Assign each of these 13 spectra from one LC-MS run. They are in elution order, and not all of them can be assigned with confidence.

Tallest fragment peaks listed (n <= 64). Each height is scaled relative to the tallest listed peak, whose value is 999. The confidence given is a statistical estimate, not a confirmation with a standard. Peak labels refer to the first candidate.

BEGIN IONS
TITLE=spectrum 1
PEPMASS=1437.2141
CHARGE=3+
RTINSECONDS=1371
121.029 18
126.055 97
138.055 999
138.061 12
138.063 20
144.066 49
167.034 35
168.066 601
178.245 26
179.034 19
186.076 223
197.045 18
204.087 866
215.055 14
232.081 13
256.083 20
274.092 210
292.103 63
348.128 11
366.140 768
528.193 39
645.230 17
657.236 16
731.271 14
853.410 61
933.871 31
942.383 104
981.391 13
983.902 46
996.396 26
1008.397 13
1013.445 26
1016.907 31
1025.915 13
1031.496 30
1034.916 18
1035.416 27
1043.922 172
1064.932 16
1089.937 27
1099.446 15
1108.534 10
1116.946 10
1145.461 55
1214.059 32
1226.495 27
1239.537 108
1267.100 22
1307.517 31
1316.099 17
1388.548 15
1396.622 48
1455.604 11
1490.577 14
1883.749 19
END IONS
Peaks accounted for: y7 853.410, y8 +C(cam) 1013.445, y10 +PE 1239.537, y12 +SE 1455.604, b6 645.230, oxonium HexNAc fragment 138.055, oxonium HexNAc fragment 144.066, oxonium HexNAc-2H2O 168.066, oxonium HexNAc-H2O 186.076, oxonium HexNAc 204.087, oxonium NeuAc-H2O 274.092, oxonium NeuAc 292.103, oxonium HexHexNAc 366.140, oxonium Hex2HexNAc 528.193, oxonium HexHexNAcNeuAc 657.236, Y0 2+ 942.383, Y1 2+ 1043.922, Y1+Fuc 2+ 1116.946, Y2 2+ 1145.461, Y3 2+ 1226.495, Y4 2+ 1307.517, Y5 2+ 1388.548, Y0 1883.749
Rank 1: GPN(HexNAc5Hex6Fuc1NeuAc1)C(cam)SEPEC(cam)PGNC(cam)HLR selected as M+1 [highly likely]
Bonds covered: 4 of 15

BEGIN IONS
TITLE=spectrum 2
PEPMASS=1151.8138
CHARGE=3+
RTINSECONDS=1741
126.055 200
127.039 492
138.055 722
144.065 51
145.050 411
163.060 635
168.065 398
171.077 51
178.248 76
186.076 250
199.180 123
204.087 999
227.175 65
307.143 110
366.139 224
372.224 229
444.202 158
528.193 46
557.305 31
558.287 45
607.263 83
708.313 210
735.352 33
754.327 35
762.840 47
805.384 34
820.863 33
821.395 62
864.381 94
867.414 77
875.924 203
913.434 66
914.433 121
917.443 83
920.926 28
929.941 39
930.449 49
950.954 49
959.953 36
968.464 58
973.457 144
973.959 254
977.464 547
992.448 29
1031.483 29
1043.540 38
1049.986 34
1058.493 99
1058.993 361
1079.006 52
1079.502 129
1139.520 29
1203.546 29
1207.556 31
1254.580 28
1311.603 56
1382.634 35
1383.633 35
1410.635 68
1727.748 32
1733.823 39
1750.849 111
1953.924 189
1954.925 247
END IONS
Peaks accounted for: y2 +C(cam)K 307.143, y3 +H 444.202, y4 +Y 607.263, y5 +T 708.313, y6 +I 821.395, y10 1207.556, y13 2+ +STE 762.840, b2 +LL 227.175, b9 930.449, b10 +I 1043.540, y13-NH3 2+ 754.327, b9-NH3 913.434, a2 199.180, oxonium HexNAc fragment 138.055, oxonium HexNAc fragment 144.065, oxonium HexNAc-2H2O 168.065, oxonium HexNAc-H2O 186.076, oxonium HexNAc 204.087, oxonium HexHexNAc 366.139, oxonium Hex2HexNAc 528.193, Y0 2+ 875.924, Y1 2+ 977.464, Y2 2+ 1079.006, Y0 1750.849, Y1 1953.924, Y2 2+ iso1 1079.502, Y1 iso1 1954.925
Rank 1: LLSTEGSQNITYHC(cam)K carrying about 1703 Da of N-glycan of unsettled composition [highly likely]

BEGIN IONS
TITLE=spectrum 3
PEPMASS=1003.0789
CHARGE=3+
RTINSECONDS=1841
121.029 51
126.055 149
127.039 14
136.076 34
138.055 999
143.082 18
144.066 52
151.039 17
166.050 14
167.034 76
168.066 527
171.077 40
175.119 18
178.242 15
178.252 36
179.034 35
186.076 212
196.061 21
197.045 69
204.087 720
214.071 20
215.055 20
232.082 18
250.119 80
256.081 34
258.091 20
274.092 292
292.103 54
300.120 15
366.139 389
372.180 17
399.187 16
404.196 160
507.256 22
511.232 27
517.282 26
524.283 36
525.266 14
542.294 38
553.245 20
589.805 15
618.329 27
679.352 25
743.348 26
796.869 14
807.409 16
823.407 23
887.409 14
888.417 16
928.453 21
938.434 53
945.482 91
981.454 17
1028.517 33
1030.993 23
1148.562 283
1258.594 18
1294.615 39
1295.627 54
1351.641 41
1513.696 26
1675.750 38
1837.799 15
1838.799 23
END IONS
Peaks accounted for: y3 +PC(cam)K 404.196, y4 +L 517.282, y5 +T 618.329, b6 542.294, b6-H2O 524.283, b6-NH3 525.266, oxonium HexNAc fragment 138.055, oxonium HexNAc fragment 144.066, oxonium HexNAc-2H2O 168.066, oxonium HexNAc-H2O 186.076, oxonium HexNAc 204.087, oxonium NeuAc-H2O 274.092, oxonium NeuAc 292.103, oxonium HexHexNAc 366.139, Y0 945.482, Y1 1148.562, Y1+Fuc 1294.615, Y2 1351.641, Y3 1513.696, Y4 1675.750, Y5 1837.799, int PC(cam) 258.091, Y1+Fuc iso1 1295.627, Y5 iso1 1838.799
Rank 1: GGN(HexNAc4Hex5Fuc1NeuAc1)VTLPC(cam)K selected as M+2 [highly likely]
Bonds covered: 3 of 8

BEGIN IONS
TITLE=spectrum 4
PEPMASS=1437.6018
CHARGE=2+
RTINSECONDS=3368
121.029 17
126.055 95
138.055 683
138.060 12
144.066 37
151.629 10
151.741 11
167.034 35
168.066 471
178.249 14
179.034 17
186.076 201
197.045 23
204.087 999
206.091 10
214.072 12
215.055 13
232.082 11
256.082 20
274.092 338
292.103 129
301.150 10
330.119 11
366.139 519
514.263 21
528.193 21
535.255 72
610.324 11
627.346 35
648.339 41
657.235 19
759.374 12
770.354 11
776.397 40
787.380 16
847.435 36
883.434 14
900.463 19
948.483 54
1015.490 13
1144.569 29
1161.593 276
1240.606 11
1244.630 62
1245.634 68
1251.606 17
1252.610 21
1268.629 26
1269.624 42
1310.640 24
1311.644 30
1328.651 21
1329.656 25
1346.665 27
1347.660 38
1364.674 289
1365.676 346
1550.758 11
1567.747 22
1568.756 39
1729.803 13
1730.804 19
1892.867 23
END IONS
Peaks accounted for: y4 535.255, y5 +I 648.339, y6 +Q 776.397, y7 +A 847.435, y8 +T 948.483, b5 514.263, b6 +I 627.346, b7 +C(cam) 787.380, b8 +I 900.463, b9 +D 1015.490, y6-NH3 759.374, b6-NH3 610.324, b7-NH3 770.354, b8-NH3 883.434, oxonium HexNAc fragment 138.055, oxonium HexNAc fragment 144.066, oxonium HexNAc-2H2O 168.066, oxonium HexNAc-H2O 186.076, oxonium HexNAc 204.087, oxonium NeuAc-H2O 274.092, oxonium NeuAc 292.103, oxonium HexHexNAc 366.139, oxonium Hex2HexNAc 528.193, oxonium HexHexNAcNeuAc 657.235, Y0 1161.593, Y1 1364.674, Y2 1567.747, Y3 1729.803, int TAQ 301.150, Y1 iso1 1365.676, Y2 iso1 1568.756, Y3 iso1 1730.804
Rank 1: N(HexNAc3Hex5NeuAc1)VTAQIC(cam)IDK selected as M+2 [highly likely]
Bonds covered: 8 of 9

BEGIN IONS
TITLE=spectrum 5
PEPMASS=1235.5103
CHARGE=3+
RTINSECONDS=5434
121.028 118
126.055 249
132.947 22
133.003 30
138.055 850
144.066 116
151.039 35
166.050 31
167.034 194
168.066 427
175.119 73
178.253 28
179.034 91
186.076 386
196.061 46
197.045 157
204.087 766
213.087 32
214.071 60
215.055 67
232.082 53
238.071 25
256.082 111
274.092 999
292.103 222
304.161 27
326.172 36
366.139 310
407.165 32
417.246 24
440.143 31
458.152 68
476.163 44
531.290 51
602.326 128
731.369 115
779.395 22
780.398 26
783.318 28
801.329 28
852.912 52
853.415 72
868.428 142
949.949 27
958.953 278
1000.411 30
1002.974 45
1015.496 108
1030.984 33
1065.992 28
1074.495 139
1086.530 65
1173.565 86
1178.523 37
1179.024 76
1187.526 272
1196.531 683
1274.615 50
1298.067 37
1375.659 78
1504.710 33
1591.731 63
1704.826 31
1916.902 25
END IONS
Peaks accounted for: y1 +R 175.119, y2 +E 304.161, y3 +L 417.246, y4 +N 531.290, y5 +A 602.326, y6 +E 731.369, y7 +H 868.428, y8 +F 1015.496, y9 +A 1086.530, y10 +S 1173.565, y11 +T 1274.615, y12 +T 1375.659, y13 +E 1504.710, y14 +S 1591.731, y15 +L 1704.826, y15 2+ 852.912, y17 +PD 1916.902, y17 2+ 958.953, y19 2+ +GS 1030.984, y20 2+ +S 1074.495, b5 476.163, b8 +PDL 801.329, y17-H2O 2+ 949.949, y20-NH3 2+ 1065.992, b5-H2O 458.152, b8-H2O 783.318, oxonium HexNAc fragment 138.055, oxonium HexNAc fragment 144.066, oxonium HexNAc-2H2O 168.066, oxonium HexNAc-H2O 186.076, oxonium HexNAc 204.087, oxonium NeuAc-H2O 274.092, oxonium NeuAc 292.103, oxonium HexHexNAc 366.139, Y0 2+ 1196.531, Y1 2+ 1298.067, int PD 213.087, int PDL 326.172, y15 2+ iso1 853.415
Rank 1: EDSGSPDLSETTSAFHEANLER and O-linked sugar of composition HexNAc2Hex2NeuAc2 (+1312.455 Da), position not fixed by the fragments [highly likely]

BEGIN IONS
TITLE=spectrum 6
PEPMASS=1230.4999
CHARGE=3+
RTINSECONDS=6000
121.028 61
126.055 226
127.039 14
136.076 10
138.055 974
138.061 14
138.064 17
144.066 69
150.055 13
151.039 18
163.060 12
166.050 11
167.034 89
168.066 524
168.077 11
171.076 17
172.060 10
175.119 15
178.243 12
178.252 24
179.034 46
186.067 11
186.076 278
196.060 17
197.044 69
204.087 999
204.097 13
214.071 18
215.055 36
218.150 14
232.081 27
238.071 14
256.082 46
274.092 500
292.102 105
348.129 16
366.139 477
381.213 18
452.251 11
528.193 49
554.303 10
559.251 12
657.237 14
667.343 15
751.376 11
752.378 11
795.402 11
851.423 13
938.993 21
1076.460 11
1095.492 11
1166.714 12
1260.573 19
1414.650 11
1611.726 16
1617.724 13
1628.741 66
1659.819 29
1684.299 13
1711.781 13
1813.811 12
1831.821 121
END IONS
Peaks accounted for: y2 +AK 218.150, y3 +Y 381.213, y4 +A 452.251, y6 +NT 667.343, y12 1414.650, b9 1076.460, oxonium HexNAc fragment 138.055, oxonium HexNAc fragment 144.066, oxonium HexNAc-2H2O 168.066, oxonium HexNAc-H2O 186.076, oxonium HexNAc 204.087, oxonium HexHexNAc 366.139, oxonium Hex2HexNAc 528.193, Y0 1628.741, Y1 1831.821, Y immonium 136.076
Rank 1: VDLEDFENNTAYAK plus an N-glycan near 2061 Da; its composition is open [highly likely]

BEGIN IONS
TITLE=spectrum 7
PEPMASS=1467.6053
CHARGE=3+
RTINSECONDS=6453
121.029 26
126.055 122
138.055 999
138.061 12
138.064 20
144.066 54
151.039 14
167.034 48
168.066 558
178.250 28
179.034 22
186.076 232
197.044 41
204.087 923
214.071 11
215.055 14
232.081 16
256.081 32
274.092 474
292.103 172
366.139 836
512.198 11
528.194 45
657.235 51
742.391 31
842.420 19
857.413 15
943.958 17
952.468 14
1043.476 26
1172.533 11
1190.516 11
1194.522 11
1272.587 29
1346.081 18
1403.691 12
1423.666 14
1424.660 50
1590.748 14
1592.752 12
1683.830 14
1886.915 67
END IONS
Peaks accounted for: y5 742.391, y6 +D 857.413, y8 +GE 1043.476, y10 +TQ 1272.587, oxonium HexNAc fragment 138.055, oxonium HexNAc fragment 144.066, oxonium HexNAc-2H2O 168.066, oxonium HexNAc-H2O 186.076, oxonium HexNAc 204.087, oxonium NeuAc-H2O 274.092, oxonium NeuAc 292.103, oxonium HexHexNAc 366.139, oxonium HexHexNAcFuc 512.198, oxonium Hex2HexNAc 528.194, oxonium HexHexNAcNeuAc 657.235, Y0 2+ 842.420, Y1 2+ 943.958, Y0 1683.830, Y1 1886.915
Rank 1: LAN(HexNAc5Hex6Fuc1NeuAc2)LTQGEDQYYLR selected as M+1 [highly likely]
Bonds covered: 4 of 13

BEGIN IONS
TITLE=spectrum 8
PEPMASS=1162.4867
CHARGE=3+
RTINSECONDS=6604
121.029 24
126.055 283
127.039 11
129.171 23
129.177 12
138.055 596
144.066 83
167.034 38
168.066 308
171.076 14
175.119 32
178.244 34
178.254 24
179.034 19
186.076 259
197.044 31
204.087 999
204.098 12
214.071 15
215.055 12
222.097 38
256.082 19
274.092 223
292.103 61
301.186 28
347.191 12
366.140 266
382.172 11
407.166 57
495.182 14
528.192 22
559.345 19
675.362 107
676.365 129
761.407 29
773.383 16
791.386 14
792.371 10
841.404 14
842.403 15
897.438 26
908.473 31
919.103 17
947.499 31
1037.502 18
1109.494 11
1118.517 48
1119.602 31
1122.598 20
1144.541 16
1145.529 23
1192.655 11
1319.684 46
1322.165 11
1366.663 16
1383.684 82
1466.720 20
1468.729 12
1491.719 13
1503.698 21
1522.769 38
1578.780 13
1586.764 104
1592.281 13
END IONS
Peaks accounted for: y3 +AEK 347.191, y5 +LV 559.345, y7 +SD 761.407, y8 +F 908.473, y10 +TL 1122.598, b9 1037.502, oxonium HexNAc fragment 138.055, oxonium HexNAc fragment 144.066, oxonium HexNAc-2H2O 168.066, oxonium HexNAc-H2O 186.076, oxonium HexNAc 204.087, oxonium HexHexNAc 366.140, oxonium Hex2HexNAc 528.192, Y0 1383.684, Y1 1586.764
Rank 1: NM(ox)TLFSDLVAEK, glycosylated (about 2102 Da of glycan, composition uncertain) [highly likely]

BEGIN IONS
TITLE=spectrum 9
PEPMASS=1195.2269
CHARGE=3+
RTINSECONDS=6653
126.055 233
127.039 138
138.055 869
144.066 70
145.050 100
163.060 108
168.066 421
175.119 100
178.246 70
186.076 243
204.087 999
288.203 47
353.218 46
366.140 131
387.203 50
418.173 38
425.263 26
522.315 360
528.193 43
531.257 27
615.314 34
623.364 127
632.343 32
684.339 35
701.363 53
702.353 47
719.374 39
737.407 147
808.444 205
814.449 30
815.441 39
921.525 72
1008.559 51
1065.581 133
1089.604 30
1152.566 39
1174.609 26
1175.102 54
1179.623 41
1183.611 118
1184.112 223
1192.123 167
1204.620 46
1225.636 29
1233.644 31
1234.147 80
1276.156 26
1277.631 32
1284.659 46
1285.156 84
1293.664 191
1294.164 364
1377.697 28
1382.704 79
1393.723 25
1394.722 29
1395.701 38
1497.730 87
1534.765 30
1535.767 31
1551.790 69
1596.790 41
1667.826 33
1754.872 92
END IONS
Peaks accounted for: y1 +R 175.119, y2 +L 288.203, y3 +H 425.263, y4 +P 522.315, y5 +T 623.364, y6 +N 737.407, y7 +A 808.444, y8 +L 921.525, y9 +S 1008.559, y10 +G 1065.581, y11 +N 1179.623, y13 +VD 1393.723, y15 +SA 1551.790, b6 632.343, b7 +S 719.374, b11 1089.604, b12 +D 1204.620, y12-NH3 1277.631, y15-NH3 1534.765, b4-H2O 353.218, b6-NH3 615.314, b7-H2O 701.363, b7-NH3 702.353, b8-H2O 814.449, oxonium HexNAc fragment 138.055, oxonium HexNAc fragment 144.066, oxonium HexNAc-2H2O 168.066, oxonium HexNAc-H2O 186.076, oxonium HexNAc 204.087, oxonium HexHexNAc 366.140, oxonium Hex2HexNAc 528.193, Y0 2+ 1192.123, Y1 2+ 1293.664, Y1 2+ iso1 1294.164, y13 iso1 1394.722, y15-NH3 iso1 1535.767
Rank 1: LGLSFNSISAVDNGSLANTPHLR, glycosylated (about 1200 Da of glycan, composition uncertain) [highly likely]

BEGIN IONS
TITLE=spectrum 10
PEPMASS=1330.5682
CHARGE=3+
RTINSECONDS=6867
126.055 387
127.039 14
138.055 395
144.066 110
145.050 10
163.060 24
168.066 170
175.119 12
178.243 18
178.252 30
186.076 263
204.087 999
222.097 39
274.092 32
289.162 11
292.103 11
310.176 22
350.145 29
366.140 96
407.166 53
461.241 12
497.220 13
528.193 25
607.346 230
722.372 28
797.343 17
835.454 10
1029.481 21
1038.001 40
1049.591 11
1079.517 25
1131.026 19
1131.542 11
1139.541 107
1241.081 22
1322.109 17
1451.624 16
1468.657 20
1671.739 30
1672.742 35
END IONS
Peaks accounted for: y2 +YK 310.176, y5 +PSL 607.346, y6 +D 722.372, y7 +L 835.454, y9 +TL 1049.591, b3 +YFW 497.220, b5 +YH 797.343, b11 1468.657, b11-NH3 1451.624, oxonium HexNAc fragment 138.055, oxonium HexNAc fragment 144.066, oxonium HexNAc-2H2O 168.066, oxonium HexNAc-H2O 186.076, oxonium HexNAc 204.087, oxonium NeuAc-H2O 274.092, oxonium NeuAc 292.103, oxonium HexHexNAc 366.140, oxonium Hex2HexNAc 528.193, Y0 2+ 1038.001, Y1 2+ 1139.541, Y2 2+ 1241.081, Y3 2+ 1322.109, int PSLY 461.241
Rank 1: YFWYHN(HexNAc4Hex5NeuAc1)DTLLDPSLYK selected as M+1 [highly likely]
Bonds covered: 7 of 15

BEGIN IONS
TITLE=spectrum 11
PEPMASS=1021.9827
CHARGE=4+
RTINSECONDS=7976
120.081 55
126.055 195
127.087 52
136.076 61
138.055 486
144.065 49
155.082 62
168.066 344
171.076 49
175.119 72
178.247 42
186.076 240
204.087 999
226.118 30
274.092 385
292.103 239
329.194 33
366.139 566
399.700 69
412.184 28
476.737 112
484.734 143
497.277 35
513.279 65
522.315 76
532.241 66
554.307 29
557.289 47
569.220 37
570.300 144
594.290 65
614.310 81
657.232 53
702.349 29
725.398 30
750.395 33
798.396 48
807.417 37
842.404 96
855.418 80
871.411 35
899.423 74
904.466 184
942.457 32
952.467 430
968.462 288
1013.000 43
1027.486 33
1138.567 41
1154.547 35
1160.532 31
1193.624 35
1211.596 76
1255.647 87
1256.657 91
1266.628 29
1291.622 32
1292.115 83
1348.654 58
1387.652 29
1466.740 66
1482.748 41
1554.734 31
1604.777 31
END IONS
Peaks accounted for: none
Rank 1: none found

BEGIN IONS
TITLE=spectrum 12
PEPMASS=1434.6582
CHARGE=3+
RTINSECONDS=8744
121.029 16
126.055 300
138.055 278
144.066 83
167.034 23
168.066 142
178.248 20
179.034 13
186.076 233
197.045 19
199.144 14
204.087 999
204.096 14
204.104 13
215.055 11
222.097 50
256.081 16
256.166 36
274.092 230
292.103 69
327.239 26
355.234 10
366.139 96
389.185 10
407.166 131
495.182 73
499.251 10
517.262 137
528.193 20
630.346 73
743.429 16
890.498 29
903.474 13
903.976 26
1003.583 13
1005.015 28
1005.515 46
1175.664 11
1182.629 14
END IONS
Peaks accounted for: none
Rank 1: no confident match

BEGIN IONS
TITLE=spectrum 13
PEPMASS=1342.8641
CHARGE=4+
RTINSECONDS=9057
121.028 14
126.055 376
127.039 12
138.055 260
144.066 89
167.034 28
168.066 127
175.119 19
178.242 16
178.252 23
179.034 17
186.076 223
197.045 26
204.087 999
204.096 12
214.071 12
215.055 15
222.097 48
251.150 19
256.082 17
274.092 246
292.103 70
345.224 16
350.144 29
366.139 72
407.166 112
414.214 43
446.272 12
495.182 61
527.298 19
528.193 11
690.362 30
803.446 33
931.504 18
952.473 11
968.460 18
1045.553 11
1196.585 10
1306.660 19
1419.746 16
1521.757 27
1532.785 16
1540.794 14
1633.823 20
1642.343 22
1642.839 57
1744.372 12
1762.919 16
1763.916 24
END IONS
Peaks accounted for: y1 +R 175.119, y3 +GL 345.224, y4 +T 446.272, b2 +IH 251.150, b3 +Y 414.214, b4 +L 527.298, b5 +Y 690.362, b6 +L 803.446, b7 +Q 931.504, b8 +N 1045.553, b10 +NF 1306.660, b11 +I 1419.746, b14 +TEL 1762.919, oxonium HexNAc fragment 138.055, oxonium HexNAc fragment 144.066, oxonium HexNAc-2H2O 168.066, oxonium HexNAc-H2O 186.076, oxonium HexNAc 204.087, oxonium NeuAc-H2O 274.092, oxonium NeuAc 292.103, oxonium HexHexNAc 366.139, oxonium Hex2HexNAc 528.193, Y0 2+ 1540.794, Y1 2+ 1642.343, Y1 2+ iso1 1642.839, b14 iso1 1763.916
Rank 1: IHYLYLQNNFITELPVESFQNATGLR, glycosylated (about 2288 Da of glycan, composition uncertain) [highly likely]

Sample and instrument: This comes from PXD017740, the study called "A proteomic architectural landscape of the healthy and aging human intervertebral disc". Sample organism: Homo sapiens. Conditions of this sample: material: intervertebral disc; extract: 4M guanidine hydrochloride extract, tryptic peptides; fraction: high pH reversed-phase fraction 2. The proteins underwent trypsin digestion. Tandem mass spectra were obtained on Orbitrap Fusion Lumos by means of HCD fragmentation.